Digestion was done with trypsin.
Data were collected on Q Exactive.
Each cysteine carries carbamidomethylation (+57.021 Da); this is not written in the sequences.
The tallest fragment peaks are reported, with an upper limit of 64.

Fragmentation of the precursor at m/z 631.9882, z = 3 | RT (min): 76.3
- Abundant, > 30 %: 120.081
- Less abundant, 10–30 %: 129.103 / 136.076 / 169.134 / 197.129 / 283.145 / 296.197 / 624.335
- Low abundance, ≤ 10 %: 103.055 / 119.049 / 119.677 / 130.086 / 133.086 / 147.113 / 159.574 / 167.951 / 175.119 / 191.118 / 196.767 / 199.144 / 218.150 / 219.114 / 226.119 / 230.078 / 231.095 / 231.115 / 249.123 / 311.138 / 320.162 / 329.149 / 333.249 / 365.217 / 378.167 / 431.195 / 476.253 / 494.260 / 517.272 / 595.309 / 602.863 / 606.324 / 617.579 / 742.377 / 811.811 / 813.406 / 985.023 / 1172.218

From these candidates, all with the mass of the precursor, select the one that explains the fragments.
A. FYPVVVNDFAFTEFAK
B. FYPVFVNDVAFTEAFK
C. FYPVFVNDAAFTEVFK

FYPVVVNDFAFTEFAK, listed as A.

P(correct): 0.99
Fragment assignments: 120.081: imm(F), 136.076: imm(Y), 197.129: internal-PV, 169.134: internal-PV-CO, 283.145: a(2), 296.197: internal-PVV, 129.103: y(1)-H2O, 624.335: internal-PVVVND, 218.150: y(2), 595.309: y(5), 147.113: y(1), 130.086: y(1)-NH3, 742.377: y(6), 365.217: y(3), 249.123: internal-FT, 191.118: internal-FA-CO, 813.406: y(7), 311.138: b(2), 378.167: internal-FTE, 494.260: y(4), 476.253: y(4)-H2O, 231.115: internal-FT-H2O, 606.324: b(5), 219.114: internal-FA, 230.078: internal-ND, 320.162: internal-AFT, 199.144: internal-VV